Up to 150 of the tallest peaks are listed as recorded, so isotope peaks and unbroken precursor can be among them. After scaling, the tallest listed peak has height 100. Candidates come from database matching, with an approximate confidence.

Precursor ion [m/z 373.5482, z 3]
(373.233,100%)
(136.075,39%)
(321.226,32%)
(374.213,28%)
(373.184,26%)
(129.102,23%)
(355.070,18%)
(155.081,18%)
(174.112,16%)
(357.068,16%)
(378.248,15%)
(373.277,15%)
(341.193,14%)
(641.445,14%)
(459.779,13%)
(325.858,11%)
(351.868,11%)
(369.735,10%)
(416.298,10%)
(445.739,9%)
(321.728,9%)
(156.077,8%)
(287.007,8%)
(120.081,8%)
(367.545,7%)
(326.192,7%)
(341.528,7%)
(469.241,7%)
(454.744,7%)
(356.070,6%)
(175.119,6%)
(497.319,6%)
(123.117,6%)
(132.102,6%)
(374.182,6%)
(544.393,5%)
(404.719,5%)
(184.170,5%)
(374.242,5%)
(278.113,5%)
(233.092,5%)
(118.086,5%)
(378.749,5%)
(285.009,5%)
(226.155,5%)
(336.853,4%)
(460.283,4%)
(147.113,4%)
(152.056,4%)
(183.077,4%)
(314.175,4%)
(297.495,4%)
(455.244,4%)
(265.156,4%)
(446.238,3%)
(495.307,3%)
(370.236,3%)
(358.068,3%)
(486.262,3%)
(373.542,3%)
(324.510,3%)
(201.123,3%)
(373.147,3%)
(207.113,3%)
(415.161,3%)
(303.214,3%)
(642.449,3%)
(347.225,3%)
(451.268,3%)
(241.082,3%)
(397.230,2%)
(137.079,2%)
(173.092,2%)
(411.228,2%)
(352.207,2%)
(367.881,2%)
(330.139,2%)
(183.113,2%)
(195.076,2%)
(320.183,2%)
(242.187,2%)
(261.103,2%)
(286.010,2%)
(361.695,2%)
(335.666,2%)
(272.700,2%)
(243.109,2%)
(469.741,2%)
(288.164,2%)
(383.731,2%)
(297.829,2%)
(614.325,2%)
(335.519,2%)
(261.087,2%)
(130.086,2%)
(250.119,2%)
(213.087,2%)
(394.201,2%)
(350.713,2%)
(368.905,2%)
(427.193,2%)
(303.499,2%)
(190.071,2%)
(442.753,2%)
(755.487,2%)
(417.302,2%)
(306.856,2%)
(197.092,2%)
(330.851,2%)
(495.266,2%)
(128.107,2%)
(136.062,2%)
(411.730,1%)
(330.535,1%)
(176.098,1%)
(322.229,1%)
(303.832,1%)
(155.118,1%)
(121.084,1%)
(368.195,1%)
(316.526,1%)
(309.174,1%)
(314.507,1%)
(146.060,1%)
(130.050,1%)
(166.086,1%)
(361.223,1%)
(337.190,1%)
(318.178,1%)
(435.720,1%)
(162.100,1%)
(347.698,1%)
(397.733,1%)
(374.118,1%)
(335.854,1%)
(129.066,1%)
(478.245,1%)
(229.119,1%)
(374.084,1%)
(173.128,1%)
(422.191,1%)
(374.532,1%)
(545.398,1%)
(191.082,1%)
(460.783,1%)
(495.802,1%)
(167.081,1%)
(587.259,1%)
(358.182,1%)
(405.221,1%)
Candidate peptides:
1. EAYNPKIKR	99%
Bonds covered: 8 of 8 | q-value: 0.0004 | From protein: Dual specificity protein kinase CLK1 (CLK1, P49759) | Taxon: Homo sapiens | Precursor neutral mass: 1117.623 Da
Marked peaks: 136.075 = immonium Y, 137.079 = immonium Y 13C, 173.092 = a2, 175.119 = y1, 183.077 = b2-H2O, 272.700 = y4²⁺, 303.214 = y2, 306.856 = y7³⁺, 321.226 = y5²⁺, 321.728 = y5²⁺ 13C, 322.229 = y5²⁺ 13C2, 330.535 = y8³⁺, 367.545 = precursor-H2O³⁺, 367.881 = precursor-H2O³⁺ 13C, 369.735 = y6-NH3²⁺, 370.236 = y6-NH3²⁺ 13C, 378.248 = y6²⁺, 378.749 = y6²⁺ 13C, 416.298 = y3, 417.302 = y3 13C, 451.268 = y7-NH3²⁺, 459.779 = y7²⁺, 460.283 = y7²⁺ 13C, 460.783 = y7²⁺ 13C2, 544.393 = y4, 545.398 = y4 13C, 641.445 = y5, 642.449 = y5 13C, 755.487 = y6

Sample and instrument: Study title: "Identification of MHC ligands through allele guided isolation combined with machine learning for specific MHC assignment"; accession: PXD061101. The specimen is from Homo sapiens. Conditions of this sample: strain: LP-1; material: cell line MHC class I immunopeptides; extract: sequential acetonitrile elution (mix). The peptides were analyzed without enzymatic digestion. Instrument: Q Exactive; fragmentation: HCD.